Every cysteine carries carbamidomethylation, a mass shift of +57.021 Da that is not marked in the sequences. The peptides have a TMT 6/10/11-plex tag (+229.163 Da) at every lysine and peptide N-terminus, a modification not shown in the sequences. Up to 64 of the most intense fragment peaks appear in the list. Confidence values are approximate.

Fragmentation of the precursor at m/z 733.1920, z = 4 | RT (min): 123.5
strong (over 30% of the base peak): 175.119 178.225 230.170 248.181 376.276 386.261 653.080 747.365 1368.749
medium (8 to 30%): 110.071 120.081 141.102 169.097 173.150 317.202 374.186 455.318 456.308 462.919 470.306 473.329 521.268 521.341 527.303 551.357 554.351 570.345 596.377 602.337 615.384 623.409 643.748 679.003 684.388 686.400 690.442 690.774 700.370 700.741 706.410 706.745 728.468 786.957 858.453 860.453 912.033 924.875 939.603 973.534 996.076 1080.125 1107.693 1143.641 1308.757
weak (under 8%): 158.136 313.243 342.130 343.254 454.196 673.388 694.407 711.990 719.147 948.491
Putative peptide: SPKPAPAPKPQGLILPESGTTR, probability 0.99
Modifications: only the fixed ones | Elemental formula: C124[13C]12H228N31[15N]3O36 | Calculated mass: 2928.7369 Da | Precursor mass error: +0.7 ppm | Share of listed intensity explained: 54% | Organism: Mus musculus | Neutral mass: 2928.739 Da
Ion assignments:
y1: 175.119
y5: 521.268
y7: 747.365
y7 2+: 374.186
y8: 860.453
y9: 973.534
y11: 1143.641
y13: 1368.749
y15 2+: 912.033
y17 2+: 996.076
y19 2+: 1080.125
b1: 317.202
b3 2+: 386.261
b5: 939.603
b5 2+: 470.306
b7: 1107.693
b7 2+: 554.351
b9 3+: 521.341
b11 3+: 596.377
b12 3+: 615.384
b13 3+: 653.080
b14 3+: 690.774
b15 3+: 728.468
internal PA-CO: 141.102
internal PA: 169.097
internal PK: 455.318
internal PKPA: 623.409
tag ion: 230.170

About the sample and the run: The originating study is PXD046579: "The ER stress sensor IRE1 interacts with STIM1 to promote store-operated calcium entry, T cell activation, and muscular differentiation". Species of origin: Mus musculus. Phosphoproteomic comparison of IRE1 knockout mouse embryonic fibroblasts with knockout cells re-expressing HA-tagged IRE1, grown in 25 mM glucose medium. Biological replicates of both genotypes were TMT-labelled, pooled and analysed in a single multiplexed run after phosphopeptide enrichment. Digestion was done with trypsin. Fragmentation was carried out by HCD, with Orbitrap Fusion Lumos as the instrument.